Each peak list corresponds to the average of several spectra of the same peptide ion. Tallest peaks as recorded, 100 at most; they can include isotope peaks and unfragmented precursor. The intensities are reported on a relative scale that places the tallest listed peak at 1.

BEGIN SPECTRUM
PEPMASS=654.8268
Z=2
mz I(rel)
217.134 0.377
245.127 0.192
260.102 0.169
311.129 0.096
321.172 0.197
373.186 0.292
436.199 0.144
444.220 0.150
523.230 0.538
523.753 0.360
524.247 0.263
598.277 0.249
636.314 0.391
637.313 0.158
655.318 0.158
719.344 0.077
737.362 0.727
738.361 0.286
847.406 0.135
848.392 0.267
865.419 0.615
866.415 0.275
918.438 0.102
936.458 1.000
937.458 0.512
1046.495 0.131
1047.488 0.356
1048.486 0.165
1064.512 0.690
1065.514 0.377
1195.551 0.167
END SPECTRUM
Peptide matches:
- IMQAQTLSDSSK (0.99)
PTMs: none; Formula: C53H93N15O21S; Calculated monoisotopic mass: 1307.6391 Da; Share of listed intensity explained: 97%; Bond coverage: 9 of 11
Assignments: 217.13 a2; 245.13 b2; 260.10 int MQ; 321.17 y3; 373.19 b3; 436.20 y4; 444.22 b4; 523.23 y5; 523.75 y10-H2O²⁺; 524.25 y10-NH3²⁺; 598.28 y11²⁺; 636.31 y6; 637.31 y6 M+1; 719.34 y7-H2O; 737.36 y7; 738.36 y7 M+1; 847.41 y8-H2O; 848.39 y8-NH3; 865.42 y8; 866.42 y8 M+1; 918.44 y9-H2O; 936.46 y9; 937.46 y9 M+1; 1046.50 y10-H2O; 1047.49 y10-NH3; 1048.49 y10-NH3 M+1; 1064.51 y10; 1065.51 y10 M+1; 1195.55 y11

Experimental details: The origin of the sample is Zea mays. Note that fragmentation was by CID.